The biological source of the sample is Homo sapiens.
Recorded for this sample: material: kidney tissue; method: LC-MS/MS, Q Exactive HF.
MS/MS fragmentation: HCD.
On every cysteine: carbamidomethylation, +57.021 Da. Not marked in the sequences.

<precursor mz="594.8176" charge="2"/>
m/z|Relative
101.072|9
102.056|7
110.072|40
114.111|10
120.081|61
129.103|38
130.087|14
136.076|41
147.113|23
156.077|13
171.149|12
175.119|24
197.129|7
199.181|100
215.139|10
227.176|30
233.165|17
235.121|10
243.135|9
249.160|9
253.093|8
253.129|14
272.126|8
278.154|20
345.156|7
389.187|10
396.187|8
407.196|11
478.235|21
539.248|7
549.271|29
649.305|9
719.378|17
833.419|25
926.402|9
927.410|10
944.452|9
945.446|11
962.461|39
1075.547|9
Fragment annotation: y1 +K 147.113 | y2 +M 278.154 | y3 +E 407.196 | y4 +A 478.235 | y5 +A 549.271 | y7 +GL 719.378 | y8 +N 833.419 | y9 +E 962.461 | y10 +L 1075.547 | b2 +LL 227.176 | y1-H2O 129.103 | y1-NH3 130.087 | y3-H2O 389.187 | y9-H2O 944.452 | a2 199.181 | int. LE-CO 215.139 | int. LE 243.135 | int. AAE 272.126 | immonium E 102.056
Call: LLENGLAAEMK, probability 99%
PTMs: none; Monoisotopic mass: 1187.6220 Da; Mass error: -1.1 ppm; Bond coverage: 9 of 10; Species: Homo sapiens; Measured neutral mass: 1187.621 Da; Order not shown by the fragments: G5-L6